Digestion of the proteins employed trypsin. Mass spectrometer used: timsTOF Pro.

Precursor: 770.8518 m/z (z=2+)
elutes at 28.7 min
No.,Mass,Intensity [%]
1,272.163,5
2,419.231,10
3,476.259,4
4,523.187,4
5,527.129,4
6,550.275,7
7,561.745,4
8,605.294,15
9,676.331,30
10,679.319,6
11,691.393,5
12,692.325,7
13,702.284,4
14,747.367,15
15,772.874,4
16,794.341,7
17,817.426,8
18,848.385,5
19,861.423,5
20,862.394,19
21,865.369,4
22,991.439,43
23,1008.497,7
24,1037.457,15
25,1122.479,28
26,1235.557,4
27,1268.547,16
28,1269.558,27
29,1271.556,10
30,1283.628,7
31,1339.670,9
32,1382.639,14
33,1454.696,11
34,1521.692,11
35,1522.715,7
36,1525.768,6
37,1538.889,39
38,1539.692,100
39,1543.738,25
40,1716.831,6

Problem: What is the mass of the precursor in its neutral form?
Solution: The expression (m/z − 1.00728) × 2 evaluates to 1539.689 Da.

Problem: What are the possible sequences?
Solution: SAIFMEDAAEDVSR
Probability correct: 99%
Competing matches: none close

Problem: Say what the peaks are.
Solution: 991.439 = y9; 676.331 = y6; 1122.479 = y10; 1269.558 = y11; 862.394 = y8; 747.367 = y7; 605.294 = y5; 1382.639 = y12; 419.231 = b4; 550.275 = b5; 794.341 = b7; 679.319 = b6; 272.163 = b3; 523.187 = int. FMED; 865.369 = b8; 561.745 = y10++

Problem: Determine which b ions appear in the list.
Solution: b3, b4, b5, b6, b7 and b8.

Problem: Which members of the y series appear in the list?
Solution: y5, y6, y7, y8, y9, y10, y11 and y12.

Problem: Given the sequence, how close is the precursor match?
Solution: Calc. m/z 770.8510, error +1.0 ppm.

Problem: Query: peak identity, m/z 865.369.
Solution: For m/z 865.369, the assignment is b8: the first 8 residues (SAIFMEDA), charge 1+.